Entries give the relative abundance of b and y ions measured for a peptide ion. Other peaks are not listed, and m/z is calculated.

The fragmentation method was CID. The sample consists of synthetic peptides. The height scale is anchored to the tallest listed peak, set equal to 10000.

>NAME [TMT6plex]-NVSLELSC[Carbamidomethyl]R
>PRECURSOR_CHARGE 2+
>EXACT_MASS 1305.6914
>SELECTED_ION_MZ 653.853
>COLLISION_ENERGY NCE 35
m/z                   Relative intensity    Annotation
=================================================================
335.150               200                   y2
344.213               3401                  b1
422.182               500                   y3
443.282               2000                  b2
530.314               1600                  b3
535.266               7002                  y4
643.398               1300                  b4
664.308               900                   y5
772.440               10000                 b5
777.392               1100                  y6
864.424               5698                  y7
885.524               3601                  b6
963.493               2600                  y8
972.556               1801                  b7
1132.587              700                   b8

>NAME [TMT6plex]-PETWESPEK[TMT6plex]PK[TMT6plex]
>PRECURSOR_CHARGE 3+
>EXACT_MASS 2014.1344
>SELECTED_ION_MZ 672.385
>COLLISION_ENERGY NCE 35
m/z                   Relative intensity    Annotation
=================================================================
376.276               2100                  y1
415.797               5698                  y3 2+
456.266               3401                  b2
473.328               8599                  y2
557.313               2100                  b3
572.361               10000                 y6 2+
636.882               1300                  y7 2+
729.922               2800                  y8 2+
743.393               1700                  b4
771.914               6099                  b9 2+
780.445               5898                  y9 2+
820.440               400                   b10 2+
830.586               1000                  y3
844.967               1200                  y10 2+
872.435               5400                  b5
959.629               3301                  y4
1056.682              1801                  y5
1143.714              1300                  y6
1185.562              2200                  b8
1272.756              500                   y7
1542.820              300                   b9

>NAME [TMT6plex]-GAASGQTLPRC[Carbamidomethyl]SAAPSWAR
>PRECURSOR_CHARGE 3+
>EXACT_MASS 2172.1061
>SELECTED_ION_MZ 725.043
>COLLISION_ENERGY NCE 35
m/z                   Relative intensity    Annotation
=================================================================
216.621               100                   y3 2+
246.156               200                   y2
287.192               300                   b1
344.182               100                   y6 2+
358.229               500                   b2
379.701               200                   y7 2+
423.217               200                   y8 2+
429.266               600                   b3
432.235               300                   y3
503.232               400                   y9 2+
516.298               700                   b4
519.267               300                   y4
573.319               700                   b5
581.283               500                   y10 2+
584.835               1100                  b10 2+
616.320               1801                  y5
629.809               1100                  y11 2+
664.851               1801                  b11 2+
686.351               3101                  y12 2+
687.357               3501                  y6
701.378               2900                  b6
708.367               10000                 b12 2+
736.875               900                   y13 2+
743.885               2200                  b13 2+
758.394               1300                  y7
779.404               5000                  b14 2+
800.904               700                   y14 2+
802.426               1801                  b7
827.930               600                   b15 2+
829.415               1300                  y15 2+
845.426               1200                  y8
871.446               3501                  b16 2+
872.931               1899                  y16 2+
908.450               2300                  y17 2+
915.510               3301                  b8
943.968               1400                  y18 2+
964.486               2300                  b17 2+
1000.005              1801                  b18 2+
1005.457              1100                  y9
1168.664              100                   b10

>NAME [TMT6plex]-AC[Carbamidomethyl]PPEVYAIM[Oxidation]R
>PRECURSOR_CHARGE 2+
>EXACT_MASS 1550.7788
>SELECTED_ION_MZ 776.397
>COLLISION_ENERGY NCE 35
m/z                   Relative intensity    Annotation
=================================================================
301.207               3799                  b1
322.154               1700                  y2
435.238               200                   y3
461.238               10000                 b2
497.755               200                   y8 2+
506.276               400                   y4
546.281               600                   y9 2+
558.291               500                   b3
626.297               700                   y10 2+
669.339               900                   y5
768.407               2300                  y6
784.386               3000                  b5
883.455               2600                  b6
994.503               1300                  y8
1046.518              1300                  b7
1091.555              9399                  y9
1117.555              2500                  b8
1230.639              3000                  b9
1251.586              2900                  y10
1377.674              1500                  b10

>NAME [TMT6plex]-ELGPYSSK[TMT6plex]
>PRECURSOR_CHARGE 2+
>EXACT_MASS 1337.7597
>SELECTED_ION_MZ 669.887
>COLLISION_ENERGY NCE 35
m/z                   Relative intensity    Annotation
=================================================================
359.213               7500                  b1
376.276               1899                  y1
405.732               100                   y5 2+
463.308               1899                  y2
472.297               5698                  b2
490.784               300                   y7 2+
529.318               5200                  b3
550.340               2900                  y3
626.371               1000                  b4
713.403               500                   y4
789.434               1400                  b5
810.456               6401                  y5
867.477               10000                 y6
876.466               1100                  b6
963.498               900                   b7
980.561               6201                  y7

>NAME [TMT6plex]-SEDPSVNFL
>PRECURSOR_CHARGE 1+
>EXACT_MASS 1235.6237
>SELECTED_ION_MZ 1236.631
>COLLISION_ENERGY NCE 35
m/z                   Relative intensity    Annotation
=================================================================
446.245               700                   b2
561.272               10000                 b3
658.325               100                   b4
676.366               700                   y6
745.357               1000                  b5
844.425               2200                  b6
958.468               2500                  b7
1105.536              3000                  b8

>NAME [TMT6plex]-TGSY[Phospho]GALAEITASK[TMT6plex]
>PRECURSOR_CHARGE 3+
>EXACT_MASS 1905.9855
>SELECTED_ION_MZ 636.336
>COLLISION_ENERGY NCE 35
m/z                   Relative intensity    Annotation
=================================================================
331.218               217                   b1
374.742               543                   y5 2+
376.276               10000                 y1
439.263               217                   y6 2+
463.308               8588                  y2
474.782               326                   y7 2+
475.271               217                   b3
531.324               217                   y8 2+
534.345               2718                  y3
566.842               217                   y9 2+
716.868               109                   y11 2+
718.301               217                   b4
748.477               435                   y5
760.384               109                   y12 2+
775.323               109                   b5
846.360               652                   b6
877.519               435                   y6
959.444               1087                  b7
1030.481              543                   b8
1159.523              870                   b9

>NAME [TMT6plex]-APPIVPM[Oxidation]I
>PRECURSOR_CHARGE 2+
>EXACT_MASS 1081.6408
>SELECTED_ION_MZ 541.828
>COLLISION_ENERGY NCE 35
m/z                   Relative intensity    Annotation
=================================================================
376.190               9302                  y3
475.258               400                   y4
608.397               200                   b4
707.465               10000                 b5

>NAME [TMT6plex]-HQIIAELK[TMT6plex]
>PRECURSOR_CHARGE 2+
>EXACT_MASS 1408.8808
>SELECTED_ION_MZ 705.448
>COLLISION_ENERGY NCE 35
m/z                   Relative intensity    Annotation
=================================================================
345.223               100                   y4 2+
361.232               100                   b4 2+
367.229               4900                  b1
376.276               4700                  y1
396.750               200                   b5 2+
461.271               100                   b6 2+
489.360               6899                  y2
495.288               7598                  b2
608.372               8901                  b3
618.402               3999                  y3
689.440               9800                  y4
721.456               4900                  b4
792.493               3401                  b5
802.524               10000                 y5
915.608               7998                  y6
921.536               6201                  b6
1034.620              2800                  b7
1043.666              7900                  y7

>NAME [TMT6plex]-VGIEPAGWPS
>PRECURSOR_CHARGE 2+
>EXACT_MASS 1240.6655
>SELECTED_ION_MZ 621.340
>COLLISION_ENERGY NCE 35
m/z                   Relative intensity    Annotation
=================================================================
203.103               3000                  y2
389.182               200                   y3
446.203               200                   y4
499.344               300                   b3
614.293               400                   y6
628.387               800                   b4
743.336               200                   y7
796.477               500                   b6
853.498               1300                  b7
1039.577              10000                 b8

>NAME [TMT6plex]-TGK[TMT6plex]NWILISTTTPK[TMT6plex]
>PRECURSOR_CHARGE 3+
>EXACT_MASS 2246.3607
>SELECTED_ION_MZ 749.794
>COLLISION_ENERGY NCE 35
m/z                   Relative intensity    Annotation
=================================================================
237.168               106                   y2 2+
331.218               213                   b1
373.252               213                   b3 2+
376.276               2021                  y1
430.274               425                   b4 2+
473.328               8086                  y2
523.313               2021                  b5 2+
545.339               638                   y8 2+
574.376               2234                  y3
579.855               4680                  b6 2+
601.882               213                   y9 2+
636.397               9468                  b7 2+
675.424               2128                  y4
692.939               10000                 b8 2+
694.921               425                   y10 2+
736.456               4468                  b9 2+
776.472               1595                  y5
786.979               1277                  b10 2+
837.503               2234                  b11 2+
859.540               319                   b4
863.504               3618                  y6
888.027               2766                  b12 2+
936.553               319                   b13 2+
959.082               319                   y13 2+
976.588               1595                  y7
1045.620              2340                  b5
1089.672              1595                  y8
1158.703              213                   b6
1202.756              213                   y9
1271.788              213                   b7
1384.872              106                   b8

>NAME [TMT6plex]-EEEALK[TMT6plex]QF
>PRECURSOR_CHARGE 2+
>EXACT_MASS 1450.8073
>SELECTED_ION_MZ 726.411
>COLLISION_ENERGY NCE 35
m/z                   Relative intensity    Annotation
=================================================================
359.213               1801                  b1
488.255               2700                  b2
579.842               10000                 b6 2+
617.298               3601                  b3
643.871               8301                  b7 2+
651.403               2800                  y3
688.335               2700                  b4
764.487               1899                  y4
801.419               2600                  b5
835.524               3601                  y5
964.567               2800                  y6
1093.609              2500                  y7
1158.677              500                   b6

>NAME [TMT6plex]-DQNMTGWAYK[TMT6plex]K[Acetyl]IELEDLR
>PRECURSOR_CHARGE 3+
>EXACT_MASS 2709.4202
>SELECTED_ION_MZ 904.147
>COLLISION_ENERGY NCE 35
m/z                   Relative intensity    Annotation
=================================================================
288.203               1400                  y2
345.197               300                   b1
403.230               100                   y3
473.256               200                   b2
532.273               100                   y4
587.299               300                   b3
645.357               500                   y5
707.927               100                   y9 2+
718.339               400                   b4
774.399               400                   y6
789.459               400                   y10 2+
819.387               500                   b5
824.977               300                   y11 2+
827.427               1000                  b10 2+
876.408               700                   b6
887.483               400                   y7
912.479               1000                  b11 2+
918.017               100                   y12 2+
946.528               400                   y13 2+
969.021               700                   b12 2+
997.051               300                   y14 2+
1033.543              2100                  b13 2+
1057.589              300                   y8
1062.488              500                   b7
1090.085              400                   b14 2+
1119.593              400                   y16 2+
1133.525              500                   b8
1154.606              900                   b15 2+
1183.622              500                   y17 2+
1212.120              10000                 b16 2+
1268.661              800                   b17 2+
1296.588              200                   b9
1414.847              100                   y9
1577.910              100                   y10
1648.947              100                   y11
1653.846              100                   b10